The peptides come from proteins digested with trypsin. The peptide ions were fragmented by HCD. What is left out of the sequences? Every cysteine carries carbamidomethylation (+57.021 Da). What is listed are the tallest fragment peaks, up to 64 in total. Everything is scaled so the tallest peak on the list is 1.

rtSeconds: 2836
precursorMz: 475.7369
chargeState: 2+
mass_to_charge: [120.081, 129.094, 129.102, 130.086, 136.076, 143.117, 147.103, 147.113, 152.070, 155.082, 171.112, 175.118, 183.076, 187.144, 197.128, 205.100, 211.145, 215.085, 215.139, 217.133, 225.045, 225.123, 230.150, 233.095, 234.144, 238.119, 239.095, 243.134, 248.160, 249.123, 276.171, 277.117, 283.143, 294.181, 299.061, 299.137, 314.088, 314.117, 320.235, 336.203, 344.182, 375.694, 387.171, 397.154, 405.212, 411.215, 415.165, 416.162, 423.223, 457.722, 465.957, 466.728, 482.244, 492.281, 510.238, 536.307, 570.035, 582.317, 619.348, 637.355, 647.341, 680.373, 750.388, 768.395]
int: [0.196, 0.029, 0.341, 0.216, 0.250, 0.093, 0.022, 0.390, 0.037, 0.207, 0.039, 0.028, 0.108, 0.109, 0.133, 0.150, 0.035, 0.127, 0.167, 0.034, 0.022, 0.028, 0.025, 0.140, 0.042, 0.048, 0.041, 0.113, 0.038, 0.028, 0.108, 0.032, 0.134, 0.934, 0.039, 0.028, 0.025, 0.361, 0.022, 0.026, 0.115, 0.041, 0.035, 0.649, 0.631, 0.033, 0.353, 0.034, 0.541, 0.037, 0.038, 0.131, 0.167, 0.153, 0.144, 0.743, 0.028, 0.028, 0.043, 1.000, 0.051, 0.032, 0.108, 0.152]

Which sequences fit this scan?
(pyro)-QAMTLEFK
Estimated probability: 0.99
Other candidates: -

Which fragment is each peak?
  147.113 y(1)
  294.181 y(2)
  423.223 y(3)
  536.307 y(4)
  637.355 y(5)
  768.395 y(6)
  183.076 b(2)
  314.117 b(3)
  415.165 b(4)
  129.102 y(1)-H2O
  130.086 y(1)-NH3
  276.171 y(2)-H2O
  405.212 y(3)-H2O
  619.348 y(5)-H2O
  750.388 y(6)-H2O
  375.694 y(6)-H2O^2
  411.215 y(7)-H2O^2
  397.154 b(4)-H2O
  510.238 b(5)-H2O
  155.082 a(2)
  387.171 a(4)
  466.728 precursor-H2O^2
  187.144 int. TL-CO
  197.128 int. TL-H2O
  205.100 int. MT-CO
  215.085 int. MT-H2O
  215.139 int. TL
  225.123 int. LE-H2O
  233.095 int. MT
  243.134 int. LE
  249.123 int. EF-CO
  277.117 int. EF
  344.182 int. TLE
  120.081 imm F

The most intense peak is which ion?
Peak m/z 637.355 -> y(5): the last 5 residues (TLEFK), charge 1+.

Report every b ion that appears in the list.
b2, b3 and b4.

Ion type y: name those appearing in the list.
y1, y2, y3, y4, y5 and y6.